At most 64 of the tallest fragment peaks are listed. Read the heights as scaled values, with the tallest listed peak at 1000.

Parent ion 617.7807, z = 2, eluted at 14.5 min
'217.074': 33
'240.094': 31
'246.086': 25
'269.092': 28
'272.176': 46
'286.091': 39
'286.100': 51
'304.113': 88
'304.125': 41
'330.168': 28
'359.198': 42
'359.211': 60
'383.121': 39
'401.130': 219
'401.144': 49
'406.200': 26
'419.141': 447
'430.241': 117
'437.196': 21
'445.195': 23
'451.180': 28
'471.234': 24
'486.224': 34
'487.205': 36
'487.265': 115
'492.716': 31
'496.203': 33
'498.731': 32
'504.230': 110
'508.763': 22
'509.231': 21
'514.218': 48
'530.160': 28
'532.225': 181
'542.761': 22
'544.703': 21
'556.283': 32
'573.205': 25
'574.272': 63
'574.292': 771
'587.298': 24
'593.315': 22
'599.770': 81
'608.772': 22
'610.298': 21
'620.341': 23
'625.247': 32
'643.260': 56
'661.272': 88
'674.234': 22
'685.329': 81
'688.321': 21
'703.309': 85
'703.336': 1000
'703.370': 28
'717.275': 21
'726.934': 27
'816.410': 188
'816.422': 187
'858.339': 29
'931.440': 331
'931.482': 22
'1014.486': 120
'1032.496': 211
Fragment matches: 272.18 is y2 +PR, 359.20 is y3 +S, 430.24 is y4 +A, 487.27 is y5 +G, 574.29 is y6 +S, 703.34 is y7 +E, 816.42 is y8 +I, 931.44 is y9 +D, 1032.50 is y10 +T, 304.11 is b3 +DST, 419.14 is b4 +D, 532.23 is b5 +I, 661.27 is b6 +E, 556.28 is y6-H2O, 685.33 is y7-H2O, 1014.49 is y10-H2O, 286.10 is b3-H2O, 401.13 is b4-H2O, 514.22 is b5-H2O, 643.26 is b6-H2O, 858.34 is b9-H2O, 504.23 is a5, 608.77 is p-H2O²⁺, 330.17 is TDI internal, 445.20 is DIES internal
Candidate: DSTDIESGASPR [near certain, 99%]
Mods: none; Formula: C48H79N15O23; Error: -0.4 ppm; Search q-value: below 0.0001; Source protein: MoxR-like ATPase (CCNA_00601, A0A0H3C7C5); Observed mass: 1233.547 Da; Residues the ladder does not order: D1-S2, P11-R12

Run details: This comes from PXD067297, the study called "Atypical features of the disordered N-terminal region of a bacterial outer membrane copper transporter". The sample was prepared from Caulobacter vibrioides NA1000. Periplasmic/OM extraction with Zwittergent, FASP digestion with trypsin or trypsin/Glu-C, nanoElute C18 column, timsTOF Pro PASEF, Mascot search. Recorded for this sample: strain: NA1000; medium: PYE. Cleaved with trypsin. The mass spectrometer used for acquisition was timsTOF Pro.